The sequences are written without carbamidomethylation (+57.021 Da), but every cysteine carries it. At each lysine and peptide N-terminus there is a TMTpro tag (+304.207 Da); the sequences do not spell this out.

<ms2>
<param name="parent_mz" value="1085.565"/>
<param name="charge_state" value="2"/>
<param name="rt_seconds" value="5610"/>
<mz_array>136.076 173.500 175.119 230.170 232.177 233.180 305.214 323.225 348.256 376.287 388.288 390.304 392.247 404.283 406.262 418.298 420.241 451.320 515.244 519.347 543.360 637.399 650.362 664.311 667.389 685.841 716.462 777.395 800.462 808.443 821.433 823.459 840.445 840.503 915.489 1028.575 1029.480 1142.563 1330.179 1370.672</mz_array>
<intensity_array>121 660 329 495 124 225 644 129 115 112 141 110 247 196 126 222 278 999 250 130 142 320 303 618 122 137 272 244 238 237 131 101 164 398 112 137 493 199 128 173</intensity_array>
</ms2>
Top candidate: DEDLHDILDYWK (very high, 99%)
Modifications: only the fixed ones; Chemical formula: C87[13C]14H150N18[15N]4O30; Matched intensity: 50%; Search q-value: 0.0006; Measured neutral mass: 2169.115 Da; Order taken from the database: E2-D3, H5-D6
Assignments: 136.076 Imm-Y; 305.214 intact tag; 392.247 a1+; 420.241 b1+; 451.320 y1+; 515.244 b6++; 637.399 y2+; 664.311 b3+; 685.841 b9++; 777.395 b4+; 800.462 y3+; 915.489 y4+; 1028.575 y5+; 1029.480 b6+; 1142.563 b7+; 1370.672 b9+

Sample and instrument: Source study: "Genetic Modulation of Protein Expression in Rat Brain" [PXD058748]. Species sampled: Rattus norvegicus. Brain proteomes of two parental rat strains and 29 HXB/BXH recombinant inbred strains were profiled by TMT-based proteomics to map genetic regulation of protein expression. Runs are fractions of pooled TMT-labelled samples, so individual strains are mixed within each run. The sample: material: whole brain. The peptides come from proteins digested with trypsin. Note that the data were acquired on Orbitrap Fusion with HCD fragmentation.